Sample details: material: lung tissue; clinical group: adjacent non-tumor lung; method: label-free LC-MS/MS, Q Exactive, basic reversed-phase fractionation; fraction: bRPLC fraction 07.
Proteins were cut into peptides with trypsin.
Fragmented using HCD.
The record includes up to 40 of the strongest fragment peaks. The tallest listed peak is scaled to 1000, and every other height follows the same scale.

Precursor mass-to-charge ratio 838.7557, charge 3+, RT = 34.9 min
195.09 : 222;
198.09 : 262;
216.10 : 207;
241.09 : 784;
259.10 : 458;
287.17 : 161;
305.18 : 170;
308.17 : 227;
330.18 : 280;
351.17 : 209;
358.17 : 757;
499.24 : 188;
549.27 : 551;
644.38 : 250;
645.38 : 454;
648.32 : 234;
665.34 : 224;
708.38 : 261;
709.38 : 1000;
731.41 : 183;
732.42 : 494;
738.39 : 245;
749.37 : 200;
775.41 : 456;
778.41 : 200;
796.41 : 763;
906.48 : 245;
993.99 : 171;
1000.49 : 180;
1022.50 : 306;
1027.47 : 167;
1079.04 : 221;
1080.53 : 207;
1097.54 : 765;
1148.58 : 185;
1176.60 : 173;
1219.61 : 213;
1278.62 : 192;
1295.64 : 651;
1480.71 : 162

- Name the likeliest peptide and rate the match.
  (+43.01)-TNVLGHLQQGGAPTPFDRNYGTK - almost certain

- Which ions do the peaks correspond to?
  195.09 is int(GH); 241.09 is b2-H2O; 259.10 is b2; 287.17 is y3-H2O; 305.18 is y3; 308.17 is int(LGH); 330.18 is a3; 358.17 is b3; 549.27 is y9 2+; 648.32 is y11 2+; 665.34 is b6; 738.39 is y6; 749.37 is b15-NH3 2+; 778.41 is b7; 906.48 is b8; 993.99 is y18 2+; 1000.49 is y8; 1022.50 is y19 2+; 1079.04 is y20 2+; 1097.54 is y9; 1148.58 is b11; 1176.60 is y22-H2O 2+; 1219.61 is b12; 1278.62 is y11-NH3; 1295.64 is y11; 1480.71 is y14

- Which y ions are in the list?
  y3, y6, y8, y9, y11, y14, y18, y19 and y20.

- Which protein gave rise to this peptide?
  ATP-dependent 6-phosphofructokinase, liver type (PFKL, P17858), residues 655 to 677.